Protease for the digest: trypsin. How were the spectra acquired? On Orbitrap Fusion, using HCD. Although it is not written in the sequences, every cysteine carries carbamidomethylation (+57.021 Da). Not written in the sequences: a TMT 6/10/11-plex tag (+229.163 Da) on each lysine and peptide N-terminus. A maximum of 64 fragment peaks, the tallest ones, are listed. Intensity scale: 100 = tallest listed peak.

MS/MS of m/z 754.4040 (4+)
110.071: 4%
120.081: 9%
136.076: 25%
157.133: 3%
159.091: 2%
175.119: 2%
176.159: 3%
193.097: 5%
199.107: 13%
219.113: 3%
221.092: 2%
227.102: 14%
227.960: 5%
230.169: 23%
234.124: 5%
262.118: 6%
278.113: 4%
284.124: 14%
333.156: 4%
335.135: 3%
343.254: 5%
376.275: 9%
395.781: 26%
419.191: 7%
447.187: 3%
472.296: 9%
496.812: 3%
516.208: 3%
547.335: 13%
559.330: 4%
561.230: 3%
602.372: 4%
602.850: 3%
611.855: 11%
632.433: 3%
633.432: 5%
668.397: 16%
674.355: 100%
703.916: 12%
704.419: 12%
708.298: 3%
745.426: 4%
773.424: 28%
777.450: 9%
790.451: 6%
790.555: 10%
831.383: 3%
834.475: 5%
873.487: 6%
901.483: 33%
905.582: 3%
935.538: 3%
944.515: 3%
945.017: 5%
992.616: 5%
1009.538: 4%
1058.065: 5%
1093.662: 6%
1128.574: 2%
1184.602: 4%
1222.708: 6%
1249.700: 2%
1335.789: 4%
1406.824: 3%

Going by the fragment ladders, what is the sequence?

The 4+ precursor at m/z 754.4040 corresponds to a neutral mass of 3013.587 Da.

y ions: C-terminus first, starting mass water plus a proton (19.018):
y1 376.275: +357.257 = K(+229.16)
y3 790.555: +414.280 = a gap, perhaps G + K(+229.16)
y4 905.582: +115.027 = D
y5 992.616: +87.034 = S
y6 1093.662: +101.046 = T
y7 1222.708: +129.046 = E
y8 1335.789: +113.081 = L/I
y9 1406.824: +71.035 = A
Delta (MH+ - last y): 1607.77 = a gap, not read here

b series read N-terminus first; origin at a proton (1.007):
b1 343.254: +342.247 = L/I with the terminal +229.16
b2 472.296: +129.042 = E
b3 559.330: +87.034 = S
b4 674.355: +115.025 = D
b5 773.424: +99.069 = V
b6 901.483: +128.059 = Q
b ion 1184.602: +283.119 = a gap, perhaps P + W

Joining the ladders at b 1184.602 and y 1406.824: 424.18 = a gap, not read here

The steps fix LESDVQ<283.119><424.18>ALETSD<414.280>K, where a mass stands for residues that they leave open. Mass does not tell L from I, so L stands for either.

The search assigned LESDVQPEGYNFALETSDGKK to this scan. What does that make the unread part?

The gap of 283.119 is PEG, calculated 283.117.
The gap of 424.18 is YNF, calculated 424.175.
The gap of 414.280 is GK(+229.16), calculated 414.279.
Calculated mass 3013.585 Da; observed 3013.587 Da.

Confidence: 0.99
Peaks accounted for: 120.081 = immonium F, 136.076 = immonium Y, 193.097 = internal GY-CO, 199.107 = internal PE-CO, 219.113 = internal FA, 221.092 = internal GY, 227.102 = internal PE, 230.169 = tag ion, 234.124 = internal NF-CO, 262.118 = internal NF, 278.113 = internal YN, 284.124 = internal PEG, 333.156 = internal NFA, 335.135 = internal GYN, 343.254 = b1, 376.275 = y1, 395.781 = y3 2+, 447.187 = internal PEGY, 472.296 = b2, 496.812 = y5 2+, 547.335 = y6 2+, 559.330 = b3, 561.230 = internal PEGYN, 602.850 = y7-H2O 2+, 611.855 = y7 2+, 668.397 = y8 2+, 674.355 = b4, 703.916 = y9 2+, 704.419 = y9 2+ isotope, 708.298 = internal PEGYNF, 745.426 = a5, 773.424 = b5, 777.450 = y10 2+, 790.555 = y3, 834.475 = y11 2+, 873.487 = a6, 901.483 = b6, 905.582 = y4, 944.515 = y13 2+, 945.017 = y13 2+ isotope, 992.616 = y5, 1093.662 = y6, 1184.602 = b9, 1222.708 = y7, 1335.789 = y8, 1406.824 = y9